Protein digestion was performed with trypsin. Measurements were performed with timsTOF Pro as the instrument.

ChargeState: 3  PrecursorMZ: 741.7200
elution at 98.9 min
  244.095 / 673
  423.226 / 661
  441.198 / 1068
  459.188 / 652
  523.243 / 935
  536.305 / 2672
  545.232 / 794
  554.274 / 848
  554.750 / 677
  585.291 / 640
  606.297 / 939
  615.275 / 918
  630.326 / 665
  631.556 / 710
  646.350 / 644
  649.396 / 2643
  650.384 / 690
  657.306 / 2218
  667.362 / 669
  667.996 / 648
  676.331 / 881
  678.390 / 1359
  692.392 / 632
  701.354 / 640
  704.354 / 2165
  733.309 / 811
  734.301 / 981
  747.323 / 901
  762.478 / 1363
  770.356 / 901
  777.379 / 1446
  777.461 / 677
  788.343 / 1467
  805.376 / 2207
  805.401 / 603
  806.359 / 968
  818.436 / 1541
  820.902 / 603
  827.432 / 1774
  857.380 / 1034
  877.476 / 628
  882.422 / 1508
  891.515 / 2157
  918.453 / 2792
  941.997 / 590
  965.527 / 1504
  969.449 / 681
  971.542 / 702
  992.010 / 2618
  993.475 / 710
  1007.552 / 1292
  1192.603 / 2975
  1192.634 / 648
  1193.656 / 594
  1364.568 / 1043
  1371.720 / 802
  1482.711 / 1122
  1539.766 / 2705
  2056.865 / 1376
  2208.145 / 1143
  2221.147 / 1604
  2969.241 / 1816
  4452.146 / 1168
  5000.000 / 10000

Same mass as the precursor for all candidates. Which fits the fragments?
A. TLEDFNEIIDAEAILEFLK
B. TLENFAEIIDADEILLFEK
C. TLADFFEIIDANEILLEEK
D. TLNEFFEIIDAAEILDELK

Candidate B, TLENFAEIIDADEILLFEK.

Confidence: 99%
Fragment annotation:
1192.603 → y10
918.453 → b8
536.305 → y4
649.396 → y5
805.376 → b7
891.515 → y7
788.343 → b7-NH3
777.379 → a7
762.478 → y6
441.198 → b4-NH3
676.331 → b6
423.226 → y3